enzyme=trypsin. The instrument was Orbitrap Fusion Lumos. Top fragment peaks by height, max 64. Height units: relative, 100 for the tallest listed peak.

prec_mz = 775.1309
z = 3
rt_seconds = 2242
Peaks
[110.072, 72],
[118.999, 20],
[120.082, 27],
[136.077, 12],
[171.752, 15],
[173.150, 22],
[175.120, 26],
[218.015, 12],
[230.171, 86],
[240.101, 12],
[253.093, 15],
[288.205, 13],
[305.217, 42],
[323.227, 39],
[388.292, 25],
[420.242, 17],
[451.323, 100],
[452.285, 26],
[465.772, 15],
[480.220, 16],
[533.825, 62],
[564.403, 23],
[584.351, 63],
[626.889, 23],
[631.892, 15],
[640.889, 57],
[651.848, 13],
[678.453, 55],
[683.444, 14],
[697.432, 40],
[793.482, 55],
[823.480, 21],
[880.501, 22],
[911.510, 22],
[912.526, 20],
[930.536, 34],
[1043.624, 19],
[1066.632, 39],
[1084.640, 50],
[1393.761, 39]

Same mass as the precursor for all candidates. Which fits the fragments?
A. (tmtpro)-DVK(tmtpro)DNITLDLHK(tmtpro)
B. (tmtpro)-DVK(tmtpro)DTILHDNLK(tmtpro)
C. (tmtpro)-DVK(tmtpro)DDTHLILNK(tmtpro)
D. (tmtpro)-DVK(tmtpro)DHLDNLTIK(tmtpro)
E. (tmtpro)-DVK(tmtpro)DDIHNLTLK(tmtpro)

Answer B: (tmtpro)-DVK(tmtpro)DTILHDNLK(tmtpro). b and y ions matched in the spectrum: 4 for A, 15 for B, 6 for C, 6 for D and 6 for E.

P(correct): 90%
Marked peaks: 451.323 (y1), 564.403 (y2), 678.453 (y3), 793.482 (y4), 930.536 (y5), 465.772 (y5²⁺), 1043.624 (y6), 420.242 (b1), 1066.632 (b4), 533.825 (b4²⁺), 584.351 (b5²⁺), 640.889 (b6²⁺), 697.432 (b7²⁺), 823.480 (b9²⁺), 880.501 (b10²⁺), 912.526 (y5-H2O), 631.892 (b6-H2O²⁺), 253.093 (int. HD), 480.220 (int. LHDN), 110.072 (immonium H), 305.217 (cleaved tag)